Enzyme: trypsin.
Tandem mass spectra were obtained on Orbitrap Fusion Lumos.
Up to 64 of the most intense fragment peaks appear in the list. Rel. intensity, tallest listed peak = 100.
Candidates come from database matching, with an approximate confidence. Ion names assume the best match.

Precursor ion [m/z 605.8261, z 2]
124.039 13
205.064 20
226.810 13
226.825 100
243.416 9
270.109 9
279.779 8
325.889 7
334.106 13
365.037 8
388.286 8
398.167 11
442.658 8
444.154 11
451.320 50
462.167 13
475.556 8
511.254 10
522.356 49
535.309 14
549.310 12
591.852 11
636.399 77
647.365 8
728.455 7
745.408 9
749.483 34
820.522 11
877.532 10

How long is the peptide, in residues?
9 residues in total.

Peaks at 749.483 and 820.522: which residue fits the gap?
The match is alanine (A): gap 71.039, residue mass 71.037.

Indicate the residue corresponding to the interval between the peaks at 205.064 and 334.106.
Observed 129.042, residue mass 129.043, matched to glutamate (E).

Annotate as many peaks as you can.
y1 +K[+304.2071] (451.320) | y2 +A (522.356) | y3 +N (636.399) | y4 +I (749.483) | y5 +A (820.522) | b2 +GM[+15.9949] (205.064) | b3 +E (334.106) | b5 +GA (462.167) | b3-CH4SO (270.109) | b5-CH4SO (398.167) | b5-H2O (444.154) | b6-CH4SO (511.254)

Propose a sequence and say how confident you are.
1. GM[+15.9949]EGAINAK[+304.2071] - 99%

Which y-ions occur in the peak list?
y1, y2, y3, y4 and y5.